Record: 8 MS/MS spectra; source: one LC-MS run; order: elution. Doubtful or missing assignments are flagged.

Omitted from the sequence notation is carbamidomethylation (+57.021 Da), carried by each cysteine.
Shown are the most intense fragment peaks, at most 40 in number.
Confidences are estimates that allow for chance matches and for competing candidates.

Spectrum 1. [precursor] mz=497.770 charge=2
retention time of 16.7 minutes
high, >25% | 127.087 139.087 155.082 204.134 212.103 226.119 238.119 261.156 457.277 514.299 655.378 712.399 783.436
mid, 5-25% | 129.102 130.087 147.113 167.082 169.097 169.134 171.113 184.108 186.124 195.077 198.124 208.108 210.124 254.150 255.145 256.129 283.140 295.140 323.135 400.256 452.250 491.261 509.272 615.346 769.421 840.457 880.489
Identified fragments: no assignments
Peptide: none found

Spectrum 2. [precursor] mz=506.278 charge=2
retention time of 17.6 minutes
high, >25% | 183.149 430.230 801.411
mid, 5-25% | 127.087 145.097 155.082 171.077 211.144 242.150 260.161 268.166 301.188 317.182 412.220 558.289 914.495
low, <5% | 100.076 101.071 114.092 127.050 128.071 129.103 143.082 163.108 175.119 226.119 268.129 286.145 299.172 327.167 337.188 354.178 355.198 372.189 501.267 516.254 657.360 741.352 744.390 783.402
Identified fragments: internal-PG-CO at 127.087 | y1-H2O at 129.103 | internal-PG at 155.082 | a2 at 183.149 | b2 at 211.144 | internal-PGA at 226.119 | b3 at 268.166 | b4-H2O at 337.188 | b4 at 355.198 | y5 at 501.267 | y6 at 558.289 | y7 at 657.360 | y8 at 744.390 | y9-H2O at 783.402 | y9 at 801.411
Peptide: LPGSVGEPGAK
Confidence in the match: 0.98
Chemical formula: C44H74N12O15

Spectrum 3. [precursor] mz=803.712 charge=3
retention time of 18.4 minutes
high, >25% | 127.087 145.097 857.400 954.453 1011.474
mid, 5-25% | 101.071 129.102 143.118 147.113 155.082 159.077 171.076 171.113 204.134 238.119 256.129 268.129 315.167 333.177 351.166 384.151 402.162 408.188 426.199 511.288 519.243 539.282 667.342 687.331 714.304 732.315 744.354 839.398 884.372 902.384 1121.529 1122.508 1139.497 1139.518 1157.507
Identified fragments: no assignments
Peptide: no reliable match

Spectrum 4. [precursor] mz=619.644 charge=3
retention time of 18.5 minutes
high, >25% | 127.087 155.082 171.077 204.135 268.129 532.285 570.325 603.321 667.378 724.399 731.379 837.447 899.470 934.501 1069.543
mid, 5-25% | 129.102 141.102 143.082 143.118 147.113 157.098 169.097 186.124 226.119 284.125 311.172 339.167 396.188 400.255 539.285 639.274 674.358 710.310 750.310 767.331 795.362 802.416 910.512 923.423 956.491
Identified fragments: a2 at 129.102 | y1 at 147.113 | b2 at 157.098 | y2-H2O at 186.124 | y2 at 204.135 | internal-AGP at 226.119 | internal-GPP(+15.99) at 268.129 | internal-P(+15.99)GP(+15.99) at 284.125 | internal-GPVG at 311.172 | internal-AGPP(+15.99) at 339.167 | y4 at 400.255 | y6 at 570.325 | y7 at 667.378 | y8 at 724.399 | b9 at 795.362 | y9 at 837.447 | b11 at 923.423 | y10 at 934.501
Peptide: VGPP(+15.99)GP(+15.99)SGNAGPP(+15.99)GPP(+15.99)GPVGK
Confidence in the match: 0.35
Other candidates: VGP(+15.99)P(+15.99)GPSGNAGPP(+15.99)GPP(+15.99)GPVGK - 0.35
The fragments leave the site open.

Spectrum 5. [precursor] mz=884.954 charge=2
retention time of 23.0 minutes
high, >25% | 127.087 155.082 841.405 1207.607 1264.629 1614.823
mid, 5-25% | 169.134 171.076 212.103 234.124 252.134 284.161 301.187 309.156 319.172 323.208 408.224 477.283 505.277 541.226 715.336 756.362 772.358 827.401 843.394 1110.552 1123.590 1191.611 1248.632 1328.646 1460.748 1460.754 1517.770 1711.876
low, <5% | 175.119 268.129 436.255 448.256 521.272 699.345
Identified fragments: a2 at 127.087 | b2 at 155.082 | internal-P(+15.99)G at 171.076 | y1 at 175.119 | b3-H2O at 234.124 | b3 at 252.134 | internal-GPP(+15.99) at 268.129 | b4 at 309.156 | y3 at 319.172 | internal-PGPVG at 408.224 | internal-PPGLA at 436.255 | internal-PPGPV at 448.256 | a6 at 477.283 | b6 at 505.277 | internal-PP(+15.99)GESG at 541.226 | y7 at 715.336 | y8 at 772.358 | y9 at 843.394 | y12 at 1110.552 | y13 at 1207.607 | y14 at 1264.629 | y16 at 1460.748 | y17 at 1517.770 | y18 at 1614.823 | y19 at 1711.876
Peptide: GPPGPVGPPGLAGPP(+15.99)GESGR
Confidence in the match: 0.45
Other candidates: GPPGPVGPP(+15.99)GLAGPPGESGR - 0.30
The fragments leave the site open.

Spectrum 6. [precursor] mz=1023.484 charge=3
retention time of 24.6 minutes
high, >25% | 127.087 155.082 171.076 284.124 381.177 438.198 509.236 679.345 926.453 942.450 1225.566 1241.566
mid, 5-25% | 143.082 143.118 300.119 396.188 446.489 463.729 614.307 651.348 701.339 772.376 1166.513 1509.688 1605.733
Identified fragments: internal-GP-CO at 127.087 | internal-P(+15.99)G-CO at 143.082 | a2 at 143.118 | internal-GP at 155.082 | internal-P(+15.99)G at 171.076 | internal-PGE at 284.124 | internal-GEP(+15.99) at 300.119 | internal-P(+15.99)GPP(+15.99) at 381.177 | internal-P(+15.99)GPQ at 396.188 | internal-P(+15.99)GPP(+15.99)G at 438.198 | y10++ at 463.729 | internal-P(+15.99)GPP(+15.99)GA at 509.236 | y6 at 614.307 | a8 at 651.348 | b8 at 679.345 | y7 at 701.339 | y8 at 772.376 | y10 at 926.453 | y13 at 1225.566 | y17 at 1605.733
Peptide: GLP(+15.99)GPP(+15.99)GAP(+15.99)GPQGFQGPPGEP(+15.99)GEPGASGPMGPR
Confidence in the match: 0.35

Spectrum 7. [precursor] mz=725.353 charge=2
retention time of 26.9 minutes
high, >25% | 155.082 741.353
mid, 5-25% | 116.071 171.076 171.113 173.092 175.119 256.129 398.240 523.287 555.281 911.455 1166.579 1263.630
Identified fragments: no assignments
Peptide: unidentified

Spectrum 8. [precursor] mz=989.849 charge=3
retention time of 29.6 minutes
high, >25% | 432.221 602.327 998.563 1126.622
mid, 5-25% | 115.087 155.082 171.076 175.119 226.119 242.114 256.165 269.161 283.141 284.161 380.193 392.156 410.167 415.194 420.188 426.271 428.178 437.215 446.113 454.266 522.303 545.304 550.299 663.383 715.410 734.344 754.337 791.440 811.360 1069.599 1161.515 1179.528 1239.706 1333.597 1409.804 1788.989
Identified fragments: b2 at 155.082 | internal-P(+15.99)G at 171.076 | y1 at 175.119 | internal-PQ at 226.119 | b3 at 242.114 | internal-GPQ at 283.141 | internal-P(+15.99)GI at 284.161 | internal-PGPQ at 380.193 | b5-H2O at 410.167 | y4-NH3 at 415.194 | b5 at 428.178 | y4 at 432.221 | internal-PGPQG at 437.215 | internal-P(+15.99)GILG at 454.266 | y5 at 545.304 | internal-PGPQGL at 550.299 | y6 at 602.327 | y7 at 715.410 | b9 at 754.337 | b10 at 811.360 | y10 at 998.563 | y11 at 1069.599 | y12 at 1126.622 | b14-H2O at 1161.515 | b14 at 1179.528 | y13 at 1239.706 | b16 at 1333.597 | y15 at 1409.804 | y19 at 1788.989
Peptide: GPSGEPGTAGPP(+15.99)GTPGPQGLLGAP(+15.99)GILGLP(+15.99)GSR
Confidence in the match: 0.70

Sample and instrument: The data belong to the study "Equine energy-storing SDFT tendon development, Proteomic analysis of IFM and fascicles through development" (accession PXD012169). Source organism: Equus caballus. Sample conditions: material: superficial digital flexor tendon fascicles; time: 0 days (not weight-bearing). Proteolytic enzyme: trypsin. MS used: Q Exactive.